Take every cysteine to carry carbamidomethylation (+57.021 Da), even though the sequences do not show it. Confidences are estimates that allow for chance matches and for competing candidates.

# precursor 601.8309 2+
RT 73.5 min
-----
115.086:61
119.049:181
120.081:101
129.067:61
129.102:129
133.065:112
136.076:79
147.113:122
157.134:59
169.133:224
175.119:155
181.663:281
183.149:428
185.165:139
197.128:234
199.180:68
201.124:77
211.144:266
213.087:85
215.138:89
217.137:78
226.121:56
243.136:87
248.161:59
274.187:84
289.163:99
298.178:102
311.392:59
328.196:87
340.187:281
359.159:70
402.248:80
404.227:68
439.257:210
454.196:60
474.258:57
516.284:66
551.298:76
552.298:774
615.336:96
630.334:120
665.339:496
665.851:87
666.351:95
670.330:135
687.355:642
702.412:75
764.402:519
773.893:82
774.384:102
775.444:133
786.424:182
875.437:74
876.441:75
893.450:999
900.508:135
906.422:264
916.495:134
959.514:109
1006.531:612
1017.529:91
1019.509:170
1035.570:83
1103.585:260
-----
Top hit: VPIEVNFTQR
Confidence: 99%
Molecular formula: C54H87N15O16
Theoretical neutral mass: 1201.6455 Da
Mass error: +1.4 ppm
Share of listed intensity explained: 54%
Bonds covered: 8 of 9
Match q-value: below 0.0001
Source protein: Conserved protein (Rv3909, O05436)
Position in protein: 702-711
Precursor neutral mass: 1201.647 Da
Order not shown by the fragments: T8-Q9
Fragment assignments:
immonium F 120.081
a2 169.133
y1 175.119
int. PI-CO 183.149
b2 197.128
int. PI 211.144
int. IE-CO 215.138
int. IE 243.136
int. PIE 340.187
y3 404.227
b4 439.257
y4 551.298
y9²⁺ 552.298
y5 665.339
y6 764.402
y7-H2O 875.437
y7-H2O M+1 876.441
y7 893.450
y8 1006.531
y9 1103.585
Another precursor seems to contribute: AALEKDYDLVGNNLGGR [z=3] - y3 289.163, y4 402.248, y6 630.334, y7 687.355, y8 786.424, b8 906.422, b9 1019.509

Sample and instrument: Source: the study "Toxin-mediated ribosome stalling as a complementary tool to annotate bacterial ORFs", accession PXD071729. Sampled organism(s): Mycobacterium tuberculosis H37Rv. Proteolysis: trypsin. Mass spectrometer: Orbitrap Eclipse.